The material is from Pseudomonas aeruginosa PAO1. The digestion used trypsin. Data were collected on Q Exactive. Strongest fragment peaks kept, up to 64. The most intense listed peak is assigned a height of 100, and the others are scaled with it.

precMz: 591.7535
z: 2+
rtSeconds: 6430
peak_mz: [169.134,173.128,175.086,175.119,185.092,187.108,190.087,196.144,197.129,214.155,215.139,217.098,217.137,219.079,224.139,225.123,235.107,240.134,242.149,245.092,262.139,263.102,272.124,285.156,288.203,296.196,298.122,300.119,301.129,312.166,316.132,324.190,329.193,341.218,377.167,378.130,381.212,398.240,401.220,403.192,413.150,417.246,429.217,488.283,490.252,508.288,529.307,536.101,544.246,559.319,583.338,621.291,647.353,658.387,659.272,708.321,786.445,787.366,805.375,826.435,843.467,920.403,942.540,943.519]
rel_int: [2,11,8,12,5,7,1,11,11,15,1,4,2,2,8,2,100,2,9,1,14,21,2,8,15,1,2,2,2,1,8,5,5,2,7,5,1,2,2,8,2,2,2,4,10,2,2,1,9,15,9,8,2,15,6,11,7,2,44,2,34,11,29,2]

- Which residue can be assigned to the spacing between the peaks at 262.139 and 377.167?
  The gap is 115.028, which matches aspartate (D), residue mass 115.027.

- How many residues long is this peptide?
  10 residues.

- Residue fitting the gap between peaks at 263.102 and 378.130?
  That is a gap of 115.028, so it matches aspartate (D) (residue mass 115.027).

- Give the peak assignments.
  185.092: int PS
219.079: int SM
235.107: a2
245.092: b2-H2O
262.139: y2
263.102: b2
298.122: int PSM-H2O
300.119: int DPS
316.132: int PSM
377.167: y3
378.130: b3
403.192: y7++
429.217: int PSML
490.252: y4
544.246: int PSMLD
621.291: y5
659.272: int PSMLDD
708.321: y6
787.366: y7-H2O
805.375: y7
920.403: y8

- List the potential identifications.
  DFDPSMLDDK
Reliability: secure, 99%

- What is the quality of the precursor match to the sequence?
  The mass error is +1.2 ppm, as the calculated m/z is 591.7528.